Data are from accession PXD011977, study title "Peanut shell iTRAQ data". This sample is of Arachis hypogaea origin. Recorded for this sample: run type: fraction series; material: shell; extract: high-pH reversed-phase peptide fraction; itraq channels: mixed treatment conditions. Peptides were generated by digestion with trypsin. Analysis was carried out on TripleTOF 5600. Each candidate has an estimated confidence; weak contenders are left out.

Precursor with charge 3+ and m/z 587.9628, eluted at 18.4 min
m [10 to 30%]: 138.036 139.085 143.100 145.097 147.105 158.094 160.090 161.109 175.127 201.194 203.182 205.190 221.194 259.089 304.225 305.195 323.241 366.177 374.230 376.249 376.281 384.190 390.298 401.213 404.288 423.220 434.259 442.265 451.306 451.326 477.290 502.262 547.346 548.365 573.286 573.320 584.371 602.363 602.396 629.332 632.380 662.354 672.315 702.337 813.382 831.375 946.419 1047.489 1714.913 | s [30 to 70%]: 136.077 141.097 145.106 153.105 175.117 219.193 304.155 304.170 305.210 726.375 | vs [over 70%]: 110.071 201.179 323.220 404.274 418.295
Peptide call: (+304.21)-LPSITDEEATPER 99%
Modifications: an iTRAQ 8-plex tag on the N-terminus
Formula: C68[13C]7H124N19[15N]O28
Precursor mass error: -24.6 ppm
Residues whose order the peaks leave open: P2-T5, E8-A9, P11-E12
Fragment annotation: 158.094 is y1-NH3, 175.117 is y1, 305.210 is whole tag, 384.190 is y3-NH3, 390.298 is a1, 401.213 is y3, 418.295 is b1, 502.262 is y4, 584.371 is b3-H2O, 702.337 is y6, 813.382 is y7-H2O, 831.375 is y7, 946.419 is y8